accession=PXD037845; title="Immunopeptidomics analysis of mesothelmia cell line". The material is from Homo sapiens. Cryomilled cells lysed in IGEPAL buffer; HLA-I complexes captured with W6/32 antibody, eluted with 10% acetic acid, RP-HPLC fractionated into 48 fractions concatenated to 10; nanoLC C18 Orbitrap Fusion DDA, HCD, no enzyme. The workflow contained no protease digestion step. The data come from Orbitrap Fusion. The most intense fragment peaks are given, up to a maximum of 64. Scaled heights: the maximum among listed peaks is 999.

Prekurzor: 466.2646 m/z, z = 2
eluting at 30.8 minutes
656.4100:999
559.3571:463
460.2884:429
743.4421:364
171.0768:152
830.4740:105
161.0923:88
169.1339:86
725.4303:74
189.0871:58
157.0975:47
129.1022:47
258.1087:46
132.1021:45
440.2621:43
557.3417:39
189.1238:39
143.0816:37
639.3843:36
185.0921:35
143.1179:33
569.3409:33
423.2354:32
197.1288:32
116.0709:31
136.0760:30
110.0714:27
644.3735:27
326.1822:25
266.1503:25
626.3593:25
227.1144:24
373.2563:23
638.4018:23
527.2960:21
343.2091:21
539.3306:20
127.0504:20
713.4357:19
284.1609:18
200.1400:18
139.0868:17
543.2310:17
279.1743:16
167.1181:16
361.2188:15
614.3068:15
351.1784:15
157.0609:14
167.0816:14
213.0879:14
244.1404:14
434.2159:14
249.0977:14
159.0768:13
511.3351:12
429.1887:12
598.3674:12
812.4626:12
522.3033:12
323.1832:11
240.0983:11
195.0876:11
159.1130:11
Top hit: TSSPVSRVV, 99%
Chemical formula: C39H70N12O14 | Calculated mass: 930.5134 Da | Explained intensity: 79% | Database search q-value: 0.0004 | Protein: Mapk-regulated corepressor-interacting protein 1 (MCRIP1, C9JLW8) | Location: 2-10 | Organism: Homo sapiens | Order not shown by the fragments: R7-V9
Peaks accounted for: 656.4100 (y6); 559.3571 (y5); 460.2884 (y4); 743.4421 (y7); 171.0768 (b2-H2O); 830.4740 (y8); 161.0923 (a2); 169.1339 (internal PV-CO); 725.4303 (y7-H2O); 189.0871 (b2); 157.0975 (internal SP-CO); 258.1087 (b3-H2O); 440.2621 (internal PVSR); 639.3843 (y6-NH3); 185.0921 (internal SP); 197.1288 (internal PV); 266.1503 (internal SPV-H2O); 373.2563 (y3); 638.4018 (y6-H2O); 343.2091 (internal VSR); 539.3306 (internal PVSRV); 284.1609 (internal SPV); 167.0816 (internal SP-H2O); 244.1404 (internal SR); 812.4626 (y8-H2O)